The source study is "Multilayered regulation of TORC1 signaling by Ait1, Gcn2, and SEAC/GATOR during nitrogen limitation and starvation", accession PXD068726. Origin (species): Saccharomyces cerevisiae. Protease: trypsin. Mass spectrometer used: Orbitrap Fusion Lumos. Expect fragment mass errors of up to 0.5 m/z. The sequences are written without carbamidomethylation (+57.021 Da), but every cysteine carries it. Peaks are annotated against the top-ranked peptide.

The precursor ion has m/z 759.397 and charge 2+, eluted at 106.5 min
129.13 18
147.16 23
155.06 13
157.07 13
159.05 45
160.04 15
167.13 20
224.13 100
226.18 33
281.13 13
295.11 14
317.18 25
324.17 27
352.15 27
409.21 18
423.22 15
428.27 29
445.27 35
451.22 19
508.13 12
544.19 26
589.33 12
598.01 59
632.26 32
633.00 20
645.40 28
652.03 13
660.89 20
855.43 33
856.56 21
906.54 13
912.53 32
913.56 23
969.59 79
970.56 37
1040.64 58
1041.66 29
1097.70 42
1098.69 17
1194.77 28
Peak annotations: a2 or y1-H2O 129.13, y1 147.16, b2 157.07, b3-H3PO4 226.18, y3 317.18, b3 324.17, y4-NH3 or y8++ 428.27, y4 445.27, b6-H3PO4 451.22, b7-H3PO4 508.13, y13++ 598.01, y6 645.40, y15-H3PO4++ 660.89, y8 or b10-H2O 855.43, y9 912.53, y9 M+1 913.56, y10 969.59, y10 M+1 970.56, y11 1040.64, y11 M+1 1041.66, y12 1097.70, y12 M+1 1098.69, y13 1194.77
Proposed peptide: VGS(+79.97)PGAGGPLTVQGLK
Confidence in the match: high
Lower-ranked matches: none
Chemical formula: C63H109N18O23P
Monoisotopic mass: 1516.7651 Da
Bonds covered: 10 of 15
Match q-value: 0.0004
Taxon: Saccharomyces cerevisiae
Observed mass: 1516.779 Da
Residues the ladder does not order: V1-G2, G8-L10, T11-V12, G14-L15